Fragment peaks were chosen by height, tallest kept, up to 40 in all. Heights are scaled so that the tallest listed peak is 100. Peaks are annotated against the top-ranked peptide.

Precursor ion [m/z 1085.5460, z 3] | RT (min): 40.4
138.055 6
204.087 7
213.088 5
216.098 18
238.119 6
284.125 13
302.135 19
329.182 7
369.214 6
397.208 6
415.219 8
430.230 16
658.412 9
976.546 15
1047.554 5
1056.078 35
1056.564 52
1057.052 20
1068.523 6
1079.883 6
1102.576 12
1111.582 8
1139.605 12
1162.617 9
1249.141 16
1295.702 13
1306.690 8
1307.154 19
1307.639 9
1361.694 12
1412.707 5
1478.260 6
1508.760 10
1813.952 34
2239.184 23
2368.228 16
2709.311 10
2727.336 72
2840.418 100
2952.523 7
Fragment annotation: 213.088 is b2-H2O+, 284.125 is b3-H2O+, 302.135 is b3+, 397.208 is b4-H2O+, 415.219 is b4+, 976.546 is y9+, 1047.554 is y21-NH3++, 1056.078 is y21++, 1079.883 is precursor-NH3+++, 1111.582 is y22-NH3++, 1139.605 is y10+, 1249.141 is y24++, 1295.702 is y12+, 1813.952 is y18+, 2239.184 is y22+, 2368.228 is y23+, 2709.311 is b26-NH3+, 2727.336 is y26+, 2840.418 is y27+
Possible identities:
* ETAILDDEEQPTVGGGPHLGVYPGHRPGLSR	0.90
Matched intensity: 62%
Backbone bonds with an ion: 11 of 30
From protein: Tensin-2 (TNS2, Q63HR2)
Taxon: Homo sapiens
Neutral mass: 3253.616 Da

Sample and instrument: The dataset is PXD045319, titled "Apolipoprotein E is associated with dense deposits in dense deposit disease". The sample was obtained from Homo sapiens. Sample details: material: laser-microdissected glomeruli (FFPE kidney biopsy). Enzymatic digestion was performed using trypsin.